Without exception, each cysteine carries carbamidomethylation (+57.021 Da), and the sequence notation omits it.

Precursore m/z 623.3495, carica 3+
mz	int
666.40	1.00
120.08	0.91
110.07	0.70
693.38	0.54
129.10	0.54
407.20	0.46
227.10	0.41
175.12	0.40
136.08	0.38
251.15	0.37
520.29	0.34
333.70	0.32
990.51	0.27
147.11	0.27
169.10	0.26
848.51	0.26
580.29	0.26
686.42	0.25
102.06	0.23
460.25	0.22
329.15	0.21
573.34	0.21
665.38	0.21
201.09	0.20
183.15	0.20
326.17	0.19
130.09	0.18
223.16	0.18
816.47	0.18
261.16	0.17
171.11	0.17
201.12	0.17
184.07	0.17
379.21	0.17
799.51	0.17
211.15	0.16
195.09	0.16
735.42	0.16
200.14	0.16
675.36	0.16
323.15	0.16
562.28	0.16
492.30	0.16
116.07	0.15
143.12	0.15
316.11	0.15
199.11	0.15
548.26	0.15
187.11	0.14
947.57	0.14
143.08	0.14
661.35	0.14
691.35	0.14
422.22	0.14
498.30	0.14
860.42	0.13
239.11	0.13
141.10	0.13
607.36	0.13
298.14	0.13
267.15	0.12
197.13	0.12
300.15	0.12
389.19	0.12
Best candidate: E(+14.02)WLHLPAEIVPATHIK (confidence 35%)
Neutral mass: 1867.027 Da
Ion assignments:
666.40: y6
110.07: immonium H
693.38: b5
129.10: y1-H2O
407.20: int. PATH
520.29: int. PATHI
333.70: y6²⁺
990.51: b8
147.11: y1
580.29: b4
102.06: immonium E
665.38: a5
130.09: y1-NH3
675.36: b5-H2O
562.28: b4-H2O
116.07: a1
498.30: y4
298.14: int. PAE

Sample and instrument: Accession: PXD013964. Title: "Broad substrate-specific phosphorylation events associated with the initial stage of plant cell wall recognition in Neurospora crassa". Species of origin: Neurospora crassa. Recorded for this sample: strain: FGSC 2489; genotype: wild type; medium: Vogel's salts, pre-grown on 2% sucrose; treatment: cellobiose; dose: 0.5%; time: 2 minute. The peptides result from digestion with trypsin. Which instrument? Q Exactive.